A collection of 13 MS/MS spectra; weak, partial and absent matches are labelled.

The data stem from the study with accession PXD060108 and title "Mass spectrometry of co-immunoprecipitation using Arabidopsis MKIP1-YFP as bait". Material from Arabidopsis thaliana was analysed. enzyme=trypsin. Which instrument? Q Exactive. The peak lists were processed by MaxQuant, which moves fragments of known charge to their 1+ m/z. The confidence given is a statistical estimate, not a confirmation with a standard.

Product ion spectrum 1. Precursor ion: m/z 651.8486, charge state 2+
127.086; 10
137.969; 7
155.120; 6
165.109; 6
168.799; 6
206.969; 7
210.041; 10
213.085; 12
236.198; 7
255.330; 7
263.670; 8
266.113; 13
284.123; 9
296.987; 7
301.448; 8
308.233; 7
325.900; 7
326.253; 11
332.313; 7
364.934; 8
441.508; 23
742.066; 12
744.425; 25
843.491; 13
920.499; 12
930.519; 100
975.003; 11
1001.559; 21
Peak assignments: y6 = 744.425; y7 +V = 843.491; y8 +S = 930.519; y9 +A = 1001.559; b2-H2O = 213.085; b3-H2O = 284.123
Likeliest peptide: ETAASVNIQEIK
How sure: 90%
PTMs: none | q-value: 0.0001 | Observed mass: 1301.683 Da

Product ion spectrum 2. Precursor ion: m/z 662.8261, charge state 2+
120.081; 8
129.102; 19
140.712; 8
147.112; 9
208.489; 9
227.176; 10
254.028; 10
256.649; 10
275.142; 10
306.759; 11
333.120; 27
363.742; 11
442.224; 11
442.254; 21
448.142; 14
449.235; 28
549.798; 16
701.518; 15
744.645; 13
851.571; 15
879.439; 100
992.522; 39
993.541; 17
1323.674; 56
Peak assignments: y1 +K = 147.112; y5 = 449.235; y9 = 879.439; y10 +L = 992.522; b3 +NSM = 333.120; y1-H2O = 129.102
Likeliest peptide: NSMLDTTISGSAK
How sure: 90%
PTMs: none | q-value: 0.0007 | Observed mass: 1323.638 Da

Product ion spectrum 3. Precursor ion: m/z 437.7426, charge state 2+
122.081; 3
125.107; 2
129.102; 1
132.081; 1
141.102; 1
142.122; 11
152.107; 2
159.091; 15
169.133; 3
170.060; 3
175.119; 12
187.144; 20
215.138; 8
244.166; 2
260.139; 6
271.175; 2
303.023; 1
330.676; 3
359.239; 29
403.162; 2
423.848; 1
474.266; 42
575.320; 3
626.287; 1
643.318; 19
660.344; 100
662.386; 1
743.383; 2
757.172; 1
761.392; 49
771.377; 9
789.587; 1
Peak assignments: y1 +R = 175.119; y3 +AL = 359.239; y4 +D = 474.266; y5 +W = 660.344; y5^2 = 330.676; y6 +T = 761.392; b2 +LT = 215.138; y2-NH3 = 271.175; y5-NH3 = 643.318; y6-H2O = 743.383; a2 = 187.144; internal TWD = 403.162; immonium W = 159.091
Likeliest peptide: LTWDALR
How sure: 99%
PTMs: none | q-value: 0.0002 | Observed mass: 873.471 Da

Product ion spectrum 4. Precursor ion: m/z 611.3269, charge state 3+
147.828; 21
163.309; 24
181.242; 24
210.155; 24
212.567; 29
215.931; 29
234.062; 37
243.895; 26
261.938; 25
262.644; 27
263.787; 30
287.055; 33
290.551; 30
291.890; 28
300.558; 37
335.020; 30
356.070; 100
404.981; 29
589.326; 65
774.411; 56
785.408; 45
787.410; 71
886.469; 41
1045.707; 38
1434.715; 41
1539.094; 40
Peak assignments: y6 = 589.326; y8 +NA = 774.411; b8 = 787.410; b9 +V = 886.469
Likeliest peptide: HIPAAPEAVTANAALSNGK
How sure: 60%
Observed mass: 1830.959 Da

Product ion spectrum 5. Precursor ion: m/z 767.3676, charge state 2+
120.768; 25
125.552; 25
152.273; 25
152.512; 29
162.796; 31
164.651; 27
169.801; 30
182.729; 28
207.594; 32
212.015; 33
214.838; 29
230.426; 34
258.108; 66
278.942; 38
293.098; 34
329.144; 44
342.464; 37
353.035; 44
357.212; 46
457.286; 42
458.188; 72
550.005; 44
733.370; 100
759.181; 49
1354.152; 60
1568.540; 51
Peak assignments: y7 = 733.370; b3 +[Acetyl]-GSA = 258.108; b4 +A = 329.144; b5 +E = 458.188
Likeliest peptide: [Acetyl]-GSAAELTEPTTGTEK
How sure: 90%
PTMs: acetylation on the N-terminus | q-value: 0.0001 | Observed mass: 1532.721 Da

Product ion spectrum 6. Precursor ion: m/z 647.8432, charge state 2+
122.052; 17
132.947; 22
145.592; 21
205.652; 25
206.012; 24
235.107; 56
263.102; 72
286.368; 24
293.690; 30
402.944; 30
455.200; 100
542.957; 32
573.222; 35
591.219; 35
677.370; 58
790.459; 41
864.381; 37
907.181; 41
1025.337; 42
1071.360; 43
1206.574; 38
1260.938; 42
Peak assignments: y5 = 677.370; y6 +I = 790.459; b2 +DF = 263.102; a2 = 235.107
Likeliest peptide: DFLEIIFQNR
How sure: 90%
PTMs: none | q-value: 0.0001 | Observed mass: 1293.672 Da

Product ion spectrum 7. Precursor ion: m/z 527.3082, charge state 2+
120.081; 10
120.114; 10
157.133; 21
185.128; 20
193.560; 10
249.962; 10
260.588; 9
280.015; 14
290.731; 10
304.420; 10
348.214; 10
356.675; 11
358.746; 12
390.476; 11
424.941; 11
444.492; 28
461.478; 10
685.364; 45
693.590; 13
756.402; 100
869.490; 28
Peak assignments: y5 = 685.364; y6 +A = 756.402; y7 +I = 869.490; b2 +AL = 185.128; a2 = 157.133; immonium F = 120.081
Likeliest peptide: ALIALSYFR
How sure: 90%
PTMs: none | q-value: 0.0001 | Protein: (thale cress) hypothetical protein (AXX17_At5g56720, A0A178UDG0) | Location: 29-37 | Protein's organism: Arabidopsis thaliana | Observed mass: 1052.602 Da

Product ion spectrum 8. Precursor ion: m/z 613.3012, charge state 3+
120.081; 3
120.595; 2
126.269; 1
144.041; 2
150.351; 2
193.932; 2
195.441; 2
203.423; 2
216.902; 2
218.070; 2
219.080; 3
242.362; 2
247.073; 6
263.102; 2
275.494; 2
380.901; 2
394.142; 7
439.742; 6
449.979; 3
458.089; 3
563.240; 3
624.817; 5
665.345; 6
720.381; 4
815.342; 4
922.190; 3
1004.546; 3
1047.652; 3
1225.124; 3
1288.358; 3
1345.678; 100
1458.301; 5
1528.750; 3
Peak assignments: y11^2 = 624.817; y12 +P = 1345.678; b2 +MD = 247.073; b3 +F = 394.142; a2 = 219.080; internal DF = 263.102; immonium F = 120.081
Likeliest peptide: MDFVPDESAIKTDEIK
How sure: 90%
PTMs: none | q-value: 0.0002 | Observed mass: 1836.882 Da

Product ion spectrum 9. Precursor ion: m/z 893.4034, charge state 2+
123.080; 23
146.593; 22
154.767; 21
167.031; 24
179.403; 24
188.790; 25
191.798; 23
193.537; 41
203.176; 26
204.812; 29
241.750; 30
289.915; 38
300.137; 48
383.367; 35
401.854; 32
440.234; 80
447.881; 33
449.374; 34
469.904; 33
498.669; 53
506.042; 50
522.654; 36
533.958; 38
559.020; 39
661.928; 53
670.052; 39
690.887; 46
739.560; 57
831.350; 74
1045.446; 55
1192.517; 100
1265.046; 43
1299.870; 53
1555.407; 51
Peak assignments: y7 = 831.350; y9 +DV = 1045.446; y10 +F = 1192.517; b3-H2O = 300.137
Likeliest peptide: MSVLYFDVPEGDEER
How sure: 60%
Observed mass: 1784.792 Da

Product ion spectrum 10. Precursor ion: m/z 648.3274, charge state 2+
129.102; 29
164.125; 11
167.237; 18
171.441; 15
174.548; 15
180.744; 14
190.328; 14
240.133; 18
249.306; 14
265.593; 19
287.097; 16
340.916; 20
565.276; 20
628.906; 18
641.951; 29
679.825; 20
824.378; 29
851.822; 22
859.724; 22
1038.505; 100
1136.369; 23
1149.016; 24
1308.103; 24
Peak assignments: y9 = 1038.505; y1-H2O = 129.102; b2-H2O = 240.133
Likeliest peptide: KEDFVSLESNK
How sure: 60%
Observed mass: 1294.640 Da

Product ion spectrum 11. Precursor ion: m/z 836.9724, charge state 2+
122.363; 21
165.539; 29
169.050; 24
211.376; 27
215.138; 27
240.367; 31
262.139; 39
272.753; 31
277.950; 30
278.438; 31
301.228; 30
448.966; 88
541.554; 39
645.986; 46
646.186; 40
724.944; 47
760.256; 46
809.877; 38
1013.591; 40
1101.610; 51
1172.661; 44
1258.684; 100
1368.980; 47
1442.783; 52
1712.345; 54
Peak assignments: y2 +DK = 262.139; y9 = 1013.591; y12 +SAS = 1258.684; b2 +LT = 215.138
Likeliest peptide: LTSLSASSPVEIILDK
How sure: 90%
PTMs: none | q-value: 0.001 | Observed mass: 1671.930 Da

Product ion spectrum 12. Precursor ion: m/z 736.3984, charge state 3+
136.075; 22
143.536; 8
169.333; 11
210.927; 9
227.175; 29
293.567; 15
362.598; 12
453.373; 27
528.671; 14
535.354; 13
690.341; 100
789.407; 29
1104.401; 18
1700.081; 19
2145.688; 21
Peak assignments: y6 = 690.341; y7 +V = 789.407; b2 +LI = 227.175; immonium Y = 136.075
Likeliest peptide: LILLASLSDSLEYVADSIER
How sure: 60%
Observed mass: 2206.173 Da

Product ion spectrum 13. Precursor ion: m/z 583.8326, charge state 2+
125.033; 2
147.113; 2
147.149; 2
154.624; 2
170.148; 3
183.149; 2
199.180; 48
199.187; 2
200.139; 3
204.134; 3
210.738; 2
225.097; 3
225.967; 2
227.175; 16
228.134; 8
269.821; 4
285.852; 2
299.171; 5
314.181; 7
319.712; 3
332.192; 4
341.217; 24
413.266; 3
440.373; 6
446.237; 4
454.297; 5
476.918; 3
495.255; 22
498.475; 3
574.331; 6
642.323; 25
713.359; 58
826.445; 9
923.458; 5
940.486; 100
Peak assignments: y1 +K = 147.113; y2 +G = 204.134; y3 +Q = 332.192; y4 +Y = 495.255; y5 +F = 642.323; y6 +A = 713.359; y7 +L = 826.445; y8 +N = 940.486; b2 +LL = 227.175; b3 +N = 341.217; b4 +L = 454.297; y3-H2O = 314.181; y8-NH3 = 923.458; a2 = 199.180; internal LN-CO = 200.139; internal LN = 228.134; internal NLA = 299.171; internal NLAF = 446.237
Likeliest peptide: LLNLAFYQGK
How sure: 99%
PTMs: none | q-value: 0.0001 | Observed mass: 1165.651 Da